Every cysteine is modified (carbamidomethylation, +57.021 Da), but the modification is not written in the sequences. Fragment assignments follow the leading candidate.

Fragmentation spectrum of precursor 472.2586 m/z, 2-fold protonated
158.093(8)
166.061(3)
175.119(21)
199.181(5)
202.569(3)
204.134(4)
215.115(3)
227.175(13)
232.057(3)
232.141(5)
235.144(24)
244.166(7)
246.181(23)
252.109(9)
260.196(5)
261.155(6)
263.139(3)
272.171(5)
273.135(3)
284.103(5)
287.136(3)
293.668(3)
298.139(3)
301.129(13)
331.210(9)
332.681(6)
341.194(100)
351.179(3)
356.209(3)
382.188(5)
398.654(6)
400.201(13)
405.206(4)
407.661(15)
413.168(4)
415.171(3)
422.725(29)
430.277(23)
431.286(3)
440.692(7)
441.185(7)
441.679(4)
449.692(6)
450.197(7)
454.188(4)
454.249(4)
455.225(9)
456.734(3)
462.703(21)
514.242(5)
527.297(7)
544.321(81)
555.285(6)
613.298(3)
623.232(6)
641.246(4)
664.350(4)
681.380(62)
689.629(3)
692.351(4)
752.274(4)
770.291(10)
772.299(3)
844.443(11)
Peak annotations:
175.12	y1
232.14	y2
331.21	y3
430.28	y4
544.32	y5
681.38	y6
341.19	y6^2+
844.44	y7
422.73	y7^2+
263.14	b2
400.20	b3
514.24	b4
158.09	y1-NH3
215.12	y2-NH3
527.30	y5-NH3
664.35	y6-NH3
332.68	y6-NH3^2+
382.19	b3-H2O
235.14	a2
252.11	int HN
273.14	int YH-CO
301.13	int YH
351.18	int HNV
415.17	int YHN
Top hit: VYHNVVGR
ID confidence: very strong
Modifications: none
Monoisotopic mass: 942.5035 Da
Error: -1.0 ppm
Explained intensity: 65%
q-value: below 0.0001
From protein: Probable inorganic carbon transporter subunit DabA (dabA, O67026)
Location: 907-914
Neutral mass: 942.503 Da

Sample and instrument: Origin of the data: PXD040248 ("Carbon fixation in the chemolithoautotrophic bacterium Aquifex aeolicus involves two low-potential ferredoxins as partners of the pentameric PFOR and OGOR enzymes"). Species of origin: Aquifex aeolicus. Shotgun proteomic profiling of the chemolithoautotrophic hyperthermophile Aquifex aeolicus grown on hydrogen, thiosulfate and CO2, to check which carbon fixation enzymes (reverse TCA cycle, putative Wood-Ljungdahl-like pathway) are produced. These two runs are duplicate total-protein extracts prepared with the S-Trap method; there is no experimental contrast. Recorded for this sample: strain: VF5; material: cells; medium: SME mineral medium with thiosulfate under H2/CO2; time: late exponential phase; extract: total protein extract (5% SDS), S-Trap digestion. The peptides result from digestion with trypsin. Instrument: Q Exactive, HCD.